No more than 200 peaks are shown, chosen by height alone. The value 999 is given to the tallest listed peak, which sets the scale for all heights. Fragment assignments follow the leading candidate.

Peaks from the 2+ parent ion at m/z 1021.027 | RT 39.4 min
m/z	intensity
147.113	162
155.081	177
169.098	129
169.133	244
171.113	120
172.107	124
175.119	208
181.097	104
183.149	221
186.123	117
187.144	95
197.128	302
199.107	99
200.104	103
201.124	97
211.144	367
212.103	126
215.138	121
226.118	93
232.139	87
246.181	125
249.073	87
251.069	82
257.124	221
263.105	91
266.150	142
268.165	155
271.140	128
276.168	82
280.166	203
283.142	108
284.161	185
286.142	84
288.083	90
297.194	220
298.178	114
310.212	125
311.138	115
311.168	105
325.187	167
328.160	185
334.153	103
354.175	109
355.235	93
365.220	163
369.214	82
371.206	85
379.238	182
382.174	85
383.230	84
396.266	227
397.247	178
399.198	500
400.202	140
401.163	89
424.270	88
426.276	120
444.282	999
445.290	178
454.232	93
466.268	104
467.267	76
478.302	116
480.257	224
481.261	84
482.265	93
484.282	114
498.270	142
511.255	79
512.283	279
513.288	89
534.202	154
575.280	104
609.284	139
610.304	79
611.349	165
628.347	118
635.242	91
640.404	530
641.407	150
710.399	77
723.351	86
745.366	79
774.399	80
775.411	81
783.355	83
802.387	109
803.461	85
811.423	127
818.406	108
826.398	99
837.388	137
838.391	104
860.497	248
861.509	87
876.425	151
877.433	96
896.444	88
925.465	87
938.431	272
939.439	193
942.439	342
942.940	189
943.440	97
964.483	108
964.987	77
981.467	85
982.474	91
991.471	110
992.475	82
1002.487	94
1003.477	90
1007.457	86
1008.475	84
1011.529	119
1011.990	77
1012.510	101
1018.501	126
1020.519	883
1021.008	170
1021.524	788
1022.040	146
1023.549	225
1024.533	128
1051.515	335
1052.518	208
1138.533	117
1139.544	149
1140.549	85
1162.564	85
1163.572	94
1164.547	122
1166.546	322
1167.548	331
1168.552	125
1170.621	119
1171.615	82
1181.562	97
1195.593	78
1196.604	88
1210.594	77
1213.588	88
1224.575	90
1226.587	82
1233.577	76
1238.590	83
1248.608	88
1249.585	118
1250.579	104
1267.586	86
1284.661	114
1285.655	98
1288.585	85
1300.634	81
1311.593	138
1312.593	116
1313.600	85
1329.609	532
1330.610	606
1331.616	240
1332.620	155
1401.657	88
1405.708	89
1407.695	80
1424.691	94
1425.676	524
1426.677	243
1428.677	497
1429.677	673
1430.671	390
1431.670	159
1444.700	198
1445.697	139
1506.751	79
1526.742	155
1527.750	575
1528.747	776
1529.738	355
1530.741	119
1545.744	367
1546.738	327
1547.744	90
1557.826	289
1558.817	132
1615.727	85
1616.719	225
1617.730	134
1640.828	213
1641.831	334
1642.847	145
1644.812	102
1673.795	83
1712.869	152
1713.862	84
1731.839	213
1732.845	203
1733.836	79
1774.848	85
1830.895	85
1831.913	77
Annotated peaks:
m/z 147.113: y1 +K
m/z 246.181: y2 +V
m/z 444.282: y4 +PT
m/z 640.404: y6 +PV
m/z 803.461: y7 +Y
m/z 1023.549: y9 +YG
m/z 512.283: y9 2+
m/z 1170.621: y10 +F
m/z 1284.661: y11 +N
m/z 1444.700: y12 +C[+57.0215]
m/z 1545.744: y13 +T
m/z 1644.812: y14 +V
m/z 1731.839: y15 +S
m/z 1830.895: y16 +V
m/z 964.483: y17 2+ +P
m/z 211.144: b2 +IP
m/z 310.212: b3 +V
m/z 397.247: b4 +S
m/z 1018.501: b9
m/z 1181.562: b10 +Y
m/z 1238.590: b11 +G
m/z 1401.657: b12 +Y
m/z 426.276: y4-H2O
m/z 379.238: b4-H2O
m/z 478.302: b5-H2O
m/z 1164.547: b10-NH3
m/z 183.149: a2
m/z 1210.594: a11
m/z 1012.510: precursor-NH3 2+
m/z 266.150: internal PVS-H2O
m/z 280.166: internal VPT-H2O
m/z 284.161: internal PVS
m/z 298.178: internal VPT
m/z 383.230: internal PVSV
m/z 641.407: y6 M+1
m/z 964.987: y17 2+ M+1
m/z 1171.615: y10 M+1
m/z 1285.655: y11 M+1
m/z 1445.697: y12 M+1
m/z 1546.738: y13 M+1
m/z 1547.744: y13 M+2
m/z 1732.845: y15 M+1
m/z 1733.836: y15 M+2
m/z 1831.913: y16 M+1
First choice: IPVSVTC[+57.0215]NFYGYPVPTVK [0.99]
Formula: C96H145N21O26S; Matched intensity: 23%; Bond coverage: 15 of 17; Protein match: Uncharacterized protein (PMEA_00008413, A0AAU9WNB8); Location: 435-452; Order not shown by the fragments: P13-V14, P15-T16

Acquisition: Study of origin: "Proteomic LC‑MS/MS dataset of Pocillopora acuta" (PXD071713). Species: Pocillopora acuta. Protease: trypsin. MS instrument: Q Exactive HF | fragmentation: HCD.